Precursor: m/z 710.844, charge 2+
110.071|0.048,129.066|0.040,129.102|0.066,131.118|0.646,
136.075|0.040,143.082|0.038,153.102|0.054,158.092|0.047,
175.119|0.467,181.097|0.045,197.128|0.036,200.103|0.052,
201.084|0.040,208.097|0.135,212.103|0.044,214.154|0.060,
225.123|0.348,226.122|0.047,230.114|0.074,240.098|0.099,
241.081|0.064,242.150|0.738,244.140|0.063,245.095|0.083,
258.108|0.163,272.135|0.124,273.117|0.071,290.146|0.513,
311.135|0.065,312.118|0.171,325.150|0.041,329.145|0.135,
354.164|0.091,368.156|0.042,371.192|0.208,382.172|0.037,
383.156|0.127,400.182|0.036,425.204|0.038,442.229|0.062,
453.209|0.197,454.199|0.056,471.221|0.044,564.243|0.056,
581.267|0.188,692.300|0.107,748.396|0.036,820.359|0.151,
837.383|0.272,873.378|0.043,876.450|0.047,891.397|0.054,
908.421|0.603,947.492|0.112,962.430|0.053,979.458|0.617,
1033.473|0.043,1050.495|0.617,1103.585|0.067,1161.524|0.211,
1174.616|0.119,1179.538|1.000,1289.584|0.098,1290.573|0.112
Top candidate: LQEAAAQQQYN(+0.98)R
P(correct): 99%
Also possible: none
Formula: C59H93N19O22 | Calculated monoisotopic mass: 1419.6743 Da | Share of listed intensity explained: 77% | Protein match: Spectrin alpha chain isoform X1 (LOC118262349, A0A9R0DVP7) | Location: 678-689 | Taxon: Spodoptera frugiperda | Precursor neutral mass: 1419.673 Da
Fragment assignments:
y1+ +R: 175.119
y2+ +N(+0.98): 290.146
y3+ +Y: 453.209
y4+ +Q: 581.267
y6+ +QQ: 837.383
y7+ +A: 908.421
y8+ +A: 979.458
y9+ +A: 1050.495
y10+ +E: 1179.538
b2+ +LQ: 242.150
b3+ +E: 371.192
b4+ +A: 442.229
y1-NH3+: 158.092
y2-H2O+: 272.135
y2-NH3+: 273.117
y4-NH3+: 564.243
y5-NH3+: 692.300
y6-NH3+: 820.359
y7-NH3+: 891.397
y8-NH3+: 962.430
y9-NH3+: 1033.473
y10-H2O+: 1161.524
y11-H2O+: 1289.584
y11-NH3+: 1290.573
b2-NH3+: 225.123
b3-NH3+: 354.164
b4-NH3+: 425.204
a2+: 214.154
internal AA: 143.082
internal AQ: 200.103
internal QE-CO: 230.114
internal QE-H2O: 240.098
internal QE: 258.108
internal QEA-H2O: 311.135
internal QEA: 329.145
internal QEAA: 400.182
immonium Y: 136.075

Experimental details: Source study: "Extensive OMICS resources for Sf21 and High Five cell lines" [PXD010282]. Species in the dataset: Spodoptera frugiperda and Trichoplusia ni. The proteins had been digested by trypsin. Multiply charged fragments may be listed at their singly charged m/z, since the data were charge-deconvoluted.